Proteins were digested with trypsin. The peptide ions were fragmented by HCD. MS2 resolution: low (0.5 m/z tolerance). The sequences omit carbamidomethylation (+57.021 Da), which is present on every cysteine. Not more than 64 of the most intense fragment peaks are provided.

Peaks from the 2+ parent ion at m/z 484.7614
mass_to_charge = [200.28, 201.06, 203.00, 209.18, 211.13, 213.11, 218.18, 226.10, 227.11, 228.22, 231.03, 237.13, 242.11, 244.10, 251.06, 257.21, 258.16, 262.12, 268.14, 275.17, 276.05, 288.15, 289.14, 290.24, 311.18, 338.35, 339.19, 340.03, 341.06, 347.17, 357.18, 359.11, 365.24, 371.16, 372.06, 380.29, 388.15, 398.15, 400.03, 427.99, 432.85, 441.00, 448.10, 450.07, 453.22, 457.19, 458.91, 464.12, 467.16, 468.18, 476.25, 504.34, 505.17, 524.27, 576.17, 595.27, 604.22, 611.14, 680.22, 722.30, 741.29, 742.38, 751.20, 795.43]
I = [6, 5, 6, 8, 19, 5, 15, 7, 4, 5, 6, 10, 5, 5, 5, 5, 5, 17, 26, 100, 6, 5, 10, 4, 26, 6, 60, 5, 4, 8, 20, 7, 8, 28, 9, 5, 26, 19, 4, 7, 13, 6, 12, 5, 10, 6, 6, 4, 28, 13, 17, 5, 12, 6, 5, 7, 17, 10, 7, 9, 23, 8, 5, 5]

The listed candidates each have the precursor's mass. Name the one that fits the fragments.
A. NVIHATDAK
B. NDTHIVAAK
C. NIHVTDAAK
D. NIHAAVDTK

C = NIHVTDAAK.

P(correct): 0.99
Identified fragments:
211.13  b2-NH3+
218.18  y2+
289.14  y3+
347.17  b3-H2O+
365.24  b3+
371.16  y7++
464.12  b4+
505.17  y5+
604.22  y6+
680.22  b6+
741.29  y7+
742.38  y7+ 13C
751.20  b7+